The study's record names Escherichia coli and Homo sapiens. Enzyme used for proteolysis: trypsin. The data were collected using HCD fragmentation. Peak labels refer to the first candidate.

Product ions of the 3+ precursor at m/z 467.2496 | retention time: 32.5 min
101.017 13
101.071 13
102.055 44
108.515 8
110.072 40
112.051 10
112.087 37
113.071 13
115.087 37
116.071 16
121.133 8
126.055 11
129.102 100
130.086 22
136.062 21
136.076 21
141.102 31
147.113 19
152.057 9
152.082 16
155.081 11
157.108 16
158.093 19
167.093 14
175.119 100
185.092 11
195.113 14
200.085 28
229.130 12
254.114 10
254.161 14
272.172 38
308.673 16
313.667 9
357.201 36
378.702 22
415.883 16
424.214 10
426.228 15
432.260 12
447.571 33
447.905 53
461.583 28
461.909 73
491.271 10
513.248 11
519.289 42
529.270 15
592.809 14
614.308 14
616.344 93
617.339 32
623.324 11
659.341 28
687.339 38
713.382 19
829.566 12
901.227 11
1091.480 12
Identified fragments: imm(E) = 102.055 | imm(R-NH3) = 112.087 | y1-H2O+ = 157.108 | y1-NH3+ = 158.093 | y1+ = 175.119 | y2-NH3+ = 229.130 | y6++ = 308.673 | y7++ = 357.201 | y4+ = 432.260 | y5+ = 519.289 | b4+ = 529.270 | y6+ = 616.344 | b6+ = 687.339 | y7+ = 713.382
Sequence: KREDSAPPSSVAR, 99%
Modified residues: none
Calculated mass: 1398.7215 Da
Intensity explained: 34%
Cleavages seen: 6 of 12
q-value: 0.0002
From protein: GTP-binding protein 4 (GTPBP4, Q9BZE4)
Measured neutral mass: 1398.727 Da